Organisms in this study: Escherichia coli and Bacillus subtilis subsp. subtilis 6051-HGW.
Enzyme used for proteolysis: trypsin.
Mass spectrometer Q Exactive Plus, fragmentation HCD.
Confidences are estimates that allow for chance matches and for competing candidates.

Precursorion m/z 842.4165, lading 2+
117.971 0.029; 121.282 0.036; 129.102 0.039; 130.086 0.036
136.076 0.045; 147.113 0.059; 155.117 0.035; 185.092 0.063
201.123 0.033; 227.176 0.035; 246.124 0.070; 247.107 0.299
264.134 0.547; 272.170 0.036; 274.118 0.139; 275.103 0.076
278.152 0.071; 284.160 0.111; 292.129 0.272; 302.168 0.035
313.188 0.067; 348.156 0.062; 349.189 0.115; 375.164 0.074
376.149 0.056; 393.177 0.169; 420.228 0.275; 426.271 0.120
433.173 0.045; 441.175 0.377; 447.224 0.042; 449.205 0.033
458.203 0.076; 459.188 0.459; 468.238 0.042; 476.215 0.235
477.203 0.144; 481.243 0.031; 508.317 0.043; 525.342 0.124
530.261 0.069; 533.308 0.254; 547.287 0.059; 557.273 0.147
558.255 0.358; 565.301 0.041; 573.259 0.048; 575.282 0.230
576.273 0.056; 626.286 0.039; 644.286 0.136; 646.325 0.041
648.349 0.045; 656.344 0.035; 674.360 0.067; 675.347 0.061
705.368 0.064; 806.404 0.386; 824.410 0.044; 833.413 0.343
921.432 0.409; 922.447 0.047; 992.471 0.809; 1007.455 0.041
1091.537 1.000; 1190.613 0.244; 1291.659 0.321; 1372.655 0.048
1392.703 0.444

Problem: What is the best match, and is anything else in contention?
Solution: QYTTVVADTGDIAAMK (0.99)

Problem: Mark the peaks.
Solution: 147.113 is y1 | 278.152 is y2 | 349.189 is y3 | 420.228 is y4 | 533.308 is y5 | 705.368 is y7 | 806.404 is y8 | 921.432 is y9 | 992.471 is y10 | 1091.537 is y11 | 1190.613 is y12 | 1291.659 is y13 | 646.325 is y13++ | 1392.703 is y14 | 292.129 is b2 | 393.177 is b3 | 129.102 is y1-H2O | 130.086 is y1-NH3 | 274.118 is b2-H2O | 275.103 is b2-NH3 | 375.164 is b3-H2O | 376.149 is b3-NH3 | 476.215 is b4-H2O | 477.203 is b4-NH3 | 575.282 is b5-H2O | 576.273 is b5-NH3 | 674.360 is b6-H2O | 264.134 is a2 | 833.413 is precursor-H2O++ | 201.123 is int. TV | 136.076 is imm Y